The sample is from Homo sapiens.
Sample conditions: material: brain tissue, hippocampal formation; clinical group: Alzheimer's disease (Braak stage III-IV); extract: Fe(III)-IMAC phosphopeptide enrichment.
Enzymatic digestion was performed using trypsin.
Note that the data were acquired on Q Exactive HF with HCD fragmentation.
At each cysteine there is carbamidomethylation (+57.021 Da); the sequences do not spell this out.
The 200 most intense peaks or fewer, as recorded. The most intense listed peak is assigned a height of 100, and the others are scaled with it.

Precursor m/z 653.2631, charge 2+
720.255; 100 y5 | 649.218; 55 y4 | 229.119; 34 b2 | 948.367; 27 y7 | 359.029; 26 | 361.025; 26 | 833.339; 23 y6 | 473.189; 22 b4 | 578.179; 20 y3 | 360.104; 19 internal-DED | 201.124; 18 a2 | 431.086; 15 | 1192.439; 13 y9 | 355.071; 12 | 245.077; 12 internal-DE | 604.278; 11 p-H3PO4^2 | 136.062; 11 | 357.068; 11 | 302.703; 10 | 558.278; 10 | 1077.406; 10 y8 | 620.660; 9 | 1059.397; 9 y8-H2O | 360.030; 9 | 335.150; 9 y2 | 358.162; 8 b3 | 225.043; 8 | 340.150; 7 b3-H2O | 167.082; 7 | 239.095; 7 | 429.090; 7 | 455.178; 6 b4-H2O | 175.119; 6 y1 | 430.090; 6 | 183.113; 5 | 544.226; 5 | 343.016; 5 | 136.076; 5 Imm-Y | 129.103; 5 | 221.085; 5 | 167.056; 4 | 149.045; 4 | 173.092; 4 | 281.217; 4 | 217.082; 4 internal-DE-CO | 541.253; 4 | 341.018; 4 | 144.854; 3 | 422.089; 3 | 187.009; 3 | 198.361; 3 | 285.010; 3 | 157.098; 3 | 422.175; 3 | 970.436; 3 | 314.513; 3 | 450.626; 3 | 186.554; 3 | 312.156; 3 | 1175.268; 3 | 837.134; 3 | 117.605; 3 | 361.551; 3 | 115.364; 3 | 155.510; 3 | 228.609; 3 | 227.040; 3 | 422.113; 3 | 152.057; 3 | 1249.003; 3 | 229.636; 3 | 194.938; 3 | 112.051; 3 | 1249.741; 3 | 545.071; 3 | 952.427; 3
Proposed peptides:
- LDEDLAAY[Phospho]CR (99%)
Mods: phosphorylation on Y8
Chemical formula: C51H81N14O22PS
Share of listed intensity explained: 57%
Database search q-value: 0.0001
Species: Homo sapiens
Observed mass: 1304.512 Da
Order not shown by the fragments: none